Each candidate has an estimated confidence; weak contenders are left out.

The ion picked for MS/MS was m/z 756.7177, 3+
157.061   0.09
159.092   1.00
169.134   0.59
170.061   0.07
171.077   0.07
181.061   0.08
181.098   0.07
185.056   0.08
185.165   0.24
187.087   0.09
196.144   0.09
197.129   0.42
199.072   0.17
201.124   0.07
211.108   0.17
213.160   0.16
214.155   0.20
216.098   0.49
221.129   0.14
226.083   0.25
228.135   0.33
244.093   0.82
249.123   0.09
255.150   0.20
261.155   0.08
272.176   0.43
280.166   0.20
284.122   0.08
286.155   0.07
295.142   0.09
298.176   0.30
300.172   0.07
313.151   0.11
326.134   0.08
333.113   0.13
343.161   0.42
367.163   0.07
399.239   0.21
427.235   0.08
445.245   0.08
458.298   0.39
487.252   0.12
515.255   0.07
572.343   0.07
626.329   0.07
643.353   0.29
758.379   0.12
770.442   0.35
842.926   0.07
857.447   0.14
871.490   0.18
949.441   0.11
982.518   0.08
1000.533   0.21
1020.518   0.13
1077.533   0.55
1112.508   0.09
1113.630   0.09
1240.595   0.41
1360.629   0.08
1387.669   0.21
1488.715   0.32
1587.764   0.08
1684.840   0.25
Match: NEVQIPVTFYGYVDRPEGGK (99%)
Theoretical neutral mass: 2267.1222 Da
Mass error: +4.0 ppm
Taxon: Saccharomyces cerevisiae
Observed mass: 2267.131 Da
Explained peaks:
y4-NH3++	187.087
a2	216.098
b2-H2O	226.083
b2	244.093
y3	261.155
int(PVT-H2O)	280.166
int(PEG)	284.122
int(PVT)	298.176
b3-NH3	326.134
b3	343.161
int(PVTF)	445.245
y5	487.252
y6-NH3	626.329
y6	643.353
y7	758.379
y15++	842.926
y8	857.447
y9	1020.518
y10	1077.533
y11	1240.595
y12	1387.669
y13	1488.715
y15	1684.840

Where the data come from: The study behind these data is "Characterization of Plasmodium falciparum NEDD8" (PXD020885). This sample is of Saccharomyces cerevisiae origin. The sample: strain: BY4741; material: anti-HA immunoprecipitate of cell lysate; genotype: rub1 deletion expressing HA-tagged P. falciparum NEDD8; treatment: anti-HA immunoprecipitation; medium: YPD; extract: in-gel tryptic digest. Proteolysis: trypsin. How were the spectra acquired? On Q Exactive HF, using HCD.